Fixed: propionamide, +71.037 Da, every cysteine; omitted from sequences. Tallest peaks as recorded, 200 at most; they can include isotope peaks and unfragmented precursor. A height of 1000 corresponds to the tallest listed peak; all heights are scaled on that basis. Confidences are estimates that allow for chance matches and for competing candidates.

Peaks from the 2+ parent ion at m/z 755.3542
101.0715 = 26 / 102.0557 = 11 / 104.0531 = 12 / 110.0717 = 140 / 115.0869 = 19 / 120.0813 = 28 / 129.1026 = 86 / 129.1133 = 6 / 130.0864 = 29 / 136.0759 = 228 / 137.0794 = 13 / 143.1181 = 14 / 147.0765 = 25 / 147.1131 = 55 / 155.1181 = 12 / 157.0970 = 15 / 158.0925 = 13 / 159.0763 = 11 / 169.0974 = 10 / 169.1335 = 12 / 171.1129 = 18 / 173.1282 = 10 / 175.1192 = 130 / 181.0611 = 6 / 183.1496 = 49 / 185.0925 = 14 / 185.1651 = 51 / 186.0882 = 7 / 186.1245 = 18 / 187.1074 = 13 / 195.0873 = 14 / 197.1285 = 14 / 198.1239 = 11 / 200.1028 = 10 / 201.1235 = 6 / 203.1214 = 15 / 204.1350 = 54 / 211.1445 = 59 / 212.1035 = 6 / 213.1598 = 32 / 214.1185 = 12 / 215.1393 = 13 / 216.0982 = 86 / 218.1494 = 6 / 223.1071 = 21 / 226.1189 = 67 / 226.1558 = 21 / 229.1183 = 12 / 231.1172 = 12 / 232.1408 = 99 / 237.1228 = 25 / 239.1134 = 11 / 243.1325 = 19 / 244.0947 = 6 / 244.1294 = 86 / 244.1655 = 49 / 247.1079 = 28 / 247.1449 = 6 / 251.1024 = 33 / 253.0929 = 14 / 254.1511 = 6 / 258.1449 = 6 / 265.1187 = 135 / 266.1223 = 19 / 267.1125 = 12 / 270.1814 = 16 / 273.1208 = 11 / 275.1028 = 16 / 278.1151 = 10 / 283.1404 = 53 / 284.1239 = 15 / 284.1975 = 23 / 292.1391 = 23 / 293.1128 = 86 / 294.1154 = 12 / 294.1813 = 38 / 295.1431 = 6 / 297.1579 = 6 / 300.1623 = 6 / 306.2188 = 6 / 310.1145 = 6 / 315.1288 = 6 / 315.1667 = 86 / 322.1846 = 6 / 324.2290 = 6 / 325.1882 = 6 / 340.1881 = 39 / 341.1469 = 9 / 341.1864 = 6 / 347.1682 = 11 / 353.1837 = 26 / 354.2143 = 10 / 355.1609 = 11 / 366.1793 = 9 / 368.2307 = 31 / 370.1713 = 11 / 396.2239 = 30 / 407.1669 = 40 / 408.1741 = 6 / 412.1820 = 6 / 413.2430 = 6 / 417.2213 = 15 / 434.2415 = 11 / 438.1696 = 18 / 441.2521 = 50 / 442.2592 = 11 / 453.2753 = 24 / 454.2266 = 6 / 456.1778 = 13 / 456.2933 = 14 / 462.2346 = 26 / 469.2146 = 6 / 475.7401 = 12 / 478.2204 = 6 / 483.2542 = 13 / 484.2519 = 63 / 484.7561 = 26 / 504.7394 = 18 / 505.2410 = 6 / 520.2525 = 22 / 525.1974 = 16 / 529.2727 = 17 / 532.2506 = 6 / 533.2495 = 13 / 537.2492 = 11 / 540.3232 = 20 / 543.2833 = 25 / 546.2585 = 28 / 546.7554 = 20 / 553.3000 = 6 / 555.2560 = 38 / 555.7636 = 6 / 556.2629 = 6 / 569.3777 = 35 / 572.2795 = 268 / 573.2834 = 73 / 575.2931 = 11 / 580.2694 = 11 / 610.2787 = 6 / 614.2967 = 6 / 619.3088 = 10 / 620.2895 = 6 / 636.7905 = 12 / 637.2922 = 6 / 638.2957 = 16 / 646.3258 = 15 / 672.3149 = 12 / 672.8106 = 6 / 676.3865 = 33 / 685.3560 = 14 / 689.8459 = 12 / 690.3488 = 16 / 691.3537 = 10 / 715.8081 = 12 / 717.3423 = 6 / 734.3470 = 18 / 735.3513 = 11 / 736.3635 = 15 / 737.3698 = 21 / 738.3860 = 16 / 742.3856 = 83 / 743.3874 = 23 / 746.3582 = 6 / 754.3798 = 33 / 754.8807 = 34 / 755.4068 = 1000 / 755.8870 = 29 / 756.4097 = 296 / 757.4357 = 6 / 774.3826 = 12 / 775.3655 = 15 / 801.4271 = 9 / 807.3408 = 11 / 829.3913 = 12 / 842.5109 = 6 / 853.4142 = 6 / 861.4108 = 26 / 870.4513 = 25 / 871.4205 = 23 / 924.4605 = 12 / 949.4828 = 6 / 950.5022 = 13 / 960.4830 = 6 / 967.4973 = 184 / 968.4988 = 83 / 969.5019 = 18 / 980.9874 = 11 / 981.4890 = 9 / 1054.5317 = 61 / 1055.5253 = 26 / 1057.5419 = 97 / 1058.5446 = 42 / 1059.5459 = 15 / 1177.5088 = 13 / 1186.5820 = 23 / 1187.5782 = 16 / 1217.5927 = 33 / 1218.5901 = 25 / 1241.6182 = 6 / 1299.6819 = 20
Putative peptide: EYYSPQGIPQDGR (confidence 99%)
Elemental formula: C66H96N18O23
Calculated mass: 1508.6896 Da
Precursor error: +2.8 ppm
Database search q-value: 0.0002
Interpreted peaks: 572.2795 = y5, 136.0759 = immonium Y, 967.4973 = y9, 265.1187 = a2, 175.1192 = y1, 232.1408 = y2, 293.1128 = b2, 968.4988 = y9 iso1, 742.3856 = y7, 573.2834 = y5 iso1, 484.2519 = y9++, 1054.5317 = y10, 283.1404 = int PQG, 555.2560 = y5-NH3, 1217.5927 = y11, 396.2239 = int PQGI, 484.7561 = y9++ iso1, 101.0715 = immonium Q, 870.4513 = y8, 1218.5901 = y11 iso1, 743.3874 = y7 iso1, 266.1223 = a2 iso1, 969.5019 = y9 iso2, 438.1696 = b3-H2O, 275.1028 = b2-H2O, 525.1974 = b4-H2O, 137.0794 = immonium Y iso1, 456.1778 = b3, 158.0925 = y1-NH3, 294.1154 = b2 iso1, 475.7401 = y9-NH3++, 102.0557 = a1, 347.1682 = y3, 370.1713 = int SPQG, 341.1469 = int PQD, 949.4828 = y9-H2O, 853.4142 = y8-NH3, 129.1133 = immonium R, 556.2629 = y5-NH3 iso1

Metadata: Proteins were proteolysed with trypsin. Instrument of acquisition: Q Exactive.